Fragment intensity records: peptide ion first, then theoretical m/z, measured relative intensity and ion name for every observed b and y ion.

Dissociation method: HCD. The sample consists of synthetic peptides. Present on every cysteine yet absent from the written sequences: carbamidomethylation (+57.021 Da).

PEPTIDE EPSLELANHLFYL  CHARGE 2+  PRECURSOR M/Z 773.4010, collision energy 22
132.102 6 y1
227.103 2 b2
295.165 100 y2
314.135 2 b3
427.219 4 b4
442.234 10 y3
496.246 3 b9(2+)
552.788 11 b10(2+)
555.318 3 y4
556.261 4 b5
616.837 1 y10(2+)
626.322 28 b11(2+)
660.353 2 y11(2+)
669.345 5 b6
692.377 4 y5
707.854 41 b12(2+)
708.880 4 y12(2+)
740.383 3 b7
806.420 13 y6
854.425 1 b8
877.457 26 y7
990.541 27 y8
1104.568 12 b10
1119.583 22 y9
1232.667 4 y10
1251.637 37 b11
1319.699 5 y11
1414.700 2 b12

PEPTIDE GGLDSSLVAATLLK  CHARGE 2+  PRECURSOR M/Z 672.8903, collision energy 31
147.113 38 y1
228.134 50 b3
260.197 27 y2
343.161 42 b4
373.281 17 y3
430.193 18 b5
474.329 25 y4
545.366 24 y5
616.403 88 y6
715.471 100 y7
828.555 45 y8
915.587 68 y9
1002.619 68 y10
1117.646 61 y11

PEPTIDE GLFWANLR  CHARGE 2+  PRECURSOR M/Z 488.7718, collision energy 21
171.113 21 b2
318.181 26 b3
402.246 11 y3
403.719 100 y6(2+)
473.283 65 y4
575.298 6 b5
659.362 79 y5
806.431 45 y6

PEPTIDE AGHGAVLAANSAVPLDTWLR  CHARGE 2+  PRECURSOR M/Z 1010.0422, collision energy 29
175.119 9 y1
266.125 27 b3
288.203 3 y2
323.146 18 b4
394.183 51 b5
474.282 4 y3
475.246 7 b11(2+)
493.252 79 b6
575.330 34 y4
606.336 56 b7
677.373 47 b8
690.357 5 y5
748.410 27 b9
803.441 2 y6
862.453 12 b10
900.494 100 y7
946.013 24 y18(2+)
949.485 9 b11
974.524 3 y19(2+)
999.562 17 y8
1020.522 12 b12
1070.599 13 y9
1119.591 42 b13
1157.631 17 y10
1271.674 30 y11
1329.727 1 b15
1342.711 39 y12
1413.749 47 y13
1444.754 3 b16
1526.833 40 y14
1625.901 14 y15
1696.938 5 y16
1753.960 10 y17
1844.965 1 b19

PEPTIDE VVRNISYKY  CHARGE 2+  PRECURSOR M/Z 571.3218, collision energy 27
182.081 10 y1
199.144 2 b2
291.690 1 b5(2+)
310.176 20 y2
335.206 1 b6(2+)
355.245 3 b3
416.737 1 b7(2+)
469.288 2 b4
472.253 1 y7(2+)
473.239 3 y3
480.785 10 b8(2+)
521.788 1 y8(2+)
560.271 3 y4
582.372 12 b5
669.404 26 b6
832.468 100 b7
943.500 3 y7
960.562 9 b8

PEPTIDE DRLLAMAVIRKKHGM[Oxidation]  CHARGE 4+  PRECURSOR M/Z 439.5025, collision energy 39
166.053 17 y1
223.075 17 y2
272.135 77 b2
360.134 24 y3
385.219 84 b3
443.258 13 y7(2+)
488.229 4 y4
492.792 17 y8(2+)
498.303 88 b4
528.311 60 y9(2+)
569.341 100 b5
570.340 27 b10(2+)
593.831 26 y10(2+)
616.324 5 y5
629.350 12 y11(2+)
700.381 13 b6
771.418 4 b7
885.509 3 y7

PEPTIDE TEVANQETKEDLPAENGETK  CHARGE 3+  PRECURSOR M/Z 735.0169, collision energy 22
147.113 1 y1
231.098 40 b2
248.160 4 y2
330.166 15 b3
401.203 6 b4
423.204 95 y8(2+)
434.225 1 y4
479.746 7 y9(2+)
501.249 2 b9(2+)
515.246 2 b5
548.267 4 y5
565.770 4 b10(2+)
623.283 52 b11(2+)
643.305 4 b6
665.828 14 y12(2+)
677.310 6 y6
679.825 26 b12(2+)
716.352 5 y13(2+)
728.352 3 b13(2+)
748.347 8 y7
763.870 1 b14(2+)
772.347 3 b7
780.873 4 y14(2+)
828.392 3 b15(2+)
844.902 5 y15(2+)
845.400 100 y8
873.395 3 b8
885.413 1 b16(2+)
901.924 15 y16(2+)
937.442 32 y17(2+)
958.484 6 y9
986.977 50 y18(2+)
1001.490 1 b9
1051.498 2 y19(2+)
1073.511 3 y10
1130.532 1 b10
1202.554 1 y11
1245.559 13 b11
1330.649 1 y12
1358.643 21 b12

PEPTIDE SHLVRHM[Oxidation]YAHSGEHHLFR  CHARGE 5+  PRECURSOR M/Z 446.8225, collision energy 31
175.119 34 y1
225.098 93 b2
286.669 100 y4(2+)
322.187 49 y2
338.182 22 b3
355.198 37 y5(2+)
373.853 17 y9(3+)
419.720 5 y6(2+)
435.271 94 y3
439.227 18 b7(2+)
448.230 13 y7(2+)
491.746 70 y8(2+)
520.758 15 b8(2+)
553.592 13 b14(3+)
556.277 17 b9(2+)
560.276 23 y9(2+)
572.330 51 y4
595.794 7 y10(2+)
599.278 13 b15(3+)
677.326 5 y11(2+)
761.354 17 b13(2+)
982.485 6 y8

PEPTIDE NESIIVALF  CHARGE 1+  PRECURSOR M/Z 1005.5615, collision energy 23
166.086 1 y1
244.093 10 b2
279.170 4 y2
331.125 8 b3
350.207 2 y3
444.209 35 b4
449.276 5 y4
557.293 62 b5
562.360 11 y5
656.361 56 b6
727.398 100 b7
762.476 1 y7
840.483 69 b8

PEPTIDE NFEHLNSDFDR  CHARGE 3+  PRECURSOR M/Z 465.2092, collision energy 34
175.119 55 y1
219.111 7 y3(2+)
262.119 3 b2
290.146 39 y2
437.214 100 y3
502.233 18 y8(2+)
528.220 2 b4
552.241 30 y4
566.755 3 y9(2+)
639.273 32 y5
640.289 9 y10(2+)
641.304 3 b5
753.316 38 y6
866.400 31 y7
1003.459 3 y8

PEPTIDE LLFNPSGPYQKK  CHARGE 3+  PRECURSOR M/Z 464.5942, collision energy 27
147.113 7 y1
227.175 28 b2
275.208 2 y2
332.195 5 y5(2+)
360.706 4 y6(2+)
374.244 7 b3
403.266 1 y3
404.222 2 y7(2+)
452.748 98 y8(2+)
509.769 35 y9(2+)
583.304 100 y10(2+)
639.846 47 y11(2+)
663.382 9 y5
720.404 23 y6
807.436 11 y7
904.489 78 y8
1018.532 7 y9

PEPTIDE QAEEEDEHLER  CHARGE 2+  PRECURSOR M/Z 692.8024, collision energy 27
175.119 43 y1
200.103 54 b2
304.162 45 y2
329.146 31 b3
417.246 48 y3
464.212 16 y7(2+)
528.733 34 y8(2+)
554.305 61 y4
593.255 38 y9(2+)
628.773 36 y10(2+)
683.347 64 y5
798.374 70 y6
927.417 80 y7
1056.459 71 y8
1081.443 8 b9
1185.502 100 y9
1256.539 25 y10

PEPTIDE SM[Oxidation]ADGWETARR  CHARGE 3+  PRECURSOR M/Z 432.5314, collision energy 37
166.114 1 y2(2+)
175.119 41 y1
201.632 2 y3(2+)
235.075 11 b2
252.156 18 y4(2+)
306.112 1 b3
316.677 8 y5(2+)
331.220 1 y2
402.257 3 y3
409.717 7 y6(2+)
438.228 100 y7(2+)
478.160 1 b5
495.741 21 y8(2+)
503.305 7 y4
531.260 35 y9(2+)
632.347 6 y5
875.448 1 y7

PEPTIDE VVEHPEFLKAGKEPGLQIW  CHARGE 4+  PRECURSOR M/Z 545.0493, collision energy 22
199.144 5 b2
205.097 57 y1
318.181 9 y2
328.187 1 b3
446.240 1 y3
465.246 3 b4
476.250 1 b8(2+)
488.933 1 b13(3+)
521.284 1 b14(3+)
539.300 1 y14(3+)
540.291 3 b15(3+)
540.298 3 b9(2+)
571.651 3 y15(3+)
575.816 1 b10(2+)
577.986 2 b16(3+)
604.327 1 b11(2+)
616.345 1 y5
617.337 1 y16(3+)
620.672 60 b17(3+)
658.367 100 b18(3+)
660.351 13 y17(3+)
668.375 1 b12(2+)
693.374 8 y18(3+)
732.896 3 b13(2+)
781.422 1 b14(2+)
838.409 1 b7
856.972 1 y15(2+)
866.475 1 b16(2+)
930.504 13 b17(2+)
951.493 2 b8